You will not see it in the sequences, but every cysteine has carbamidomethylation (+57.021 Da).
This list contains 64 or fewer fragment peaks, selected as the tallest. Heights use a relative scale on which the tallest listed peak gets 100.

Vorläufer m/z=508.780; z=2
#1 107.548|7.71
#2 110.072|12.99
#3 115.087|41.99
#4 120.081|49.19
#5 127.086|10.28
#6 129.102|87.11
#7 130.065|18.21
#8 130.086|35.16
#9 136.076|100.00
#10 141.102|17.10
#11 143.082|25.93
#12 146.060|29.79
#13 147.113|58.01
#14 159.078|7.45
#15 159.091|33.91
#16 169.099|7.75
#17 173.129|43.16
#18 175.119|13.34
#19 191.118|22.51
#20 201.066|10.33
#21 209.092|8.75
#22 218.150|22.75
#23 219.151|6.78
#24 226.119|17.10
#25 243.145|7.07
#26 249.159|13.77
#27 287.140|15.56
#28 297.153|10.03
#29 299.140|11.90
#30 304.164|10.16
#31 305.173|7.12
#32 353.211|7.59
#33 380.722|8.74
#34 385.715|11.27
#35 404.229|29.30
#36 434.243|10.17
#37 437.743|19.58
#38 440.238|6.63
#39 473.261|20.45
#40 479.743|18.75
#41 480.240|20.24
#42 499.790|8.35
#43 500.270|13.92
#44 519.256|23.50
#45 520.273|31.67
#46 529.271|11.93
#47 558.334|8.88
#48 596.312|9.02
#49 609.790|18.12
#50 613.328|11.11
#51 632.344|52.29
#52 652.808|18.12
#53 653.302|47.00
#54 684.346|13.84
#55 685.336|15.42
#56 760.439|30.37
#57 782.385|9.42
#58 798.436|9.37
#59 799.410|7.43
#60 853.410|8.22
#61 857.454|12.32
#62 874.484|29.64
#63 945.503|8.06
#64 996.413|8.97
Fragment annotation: 115.09 [a2]; 129.10 [y1-H2O]; 130.09 [y1-NH3]; 143.08 [b2]; 147.11 [y1]; 159.09 [imm W]; 218.15 [y2]; 380.72 [y6++]; 404.23 [y3]; 437.74 [y7++]; 473.26 [y8++]; 500.27 [precursor-NH3++]; 519.26 [y4]; 613.33 [b6]; 632.34 [y5]; 760.44 [y6]; 782.39 [b7-NH3]; 799.41 [b7]; 857.45 [y7-NH3]; 874.48 [y7]
Candidate peptides:
#1 AANKLDWAK: 0.99
Modified residues: none
Chemical formula: C46H73N13O13
Calculated monoisotopic mass: 1015.5451 Da
Intensity explained: 43%
Protein's organism: Saccharomyces cerevisiae
Measured neutral mass: 1015.545 Da
Residues whose order the peaks leave open: none

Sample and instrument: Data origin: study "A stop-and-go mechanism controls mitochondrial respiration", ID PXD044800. Organism(s): Saccharomyces cerevisiae. Digestion protease: trypsin. Analysis was carried out on Orbitrap Exploris 480.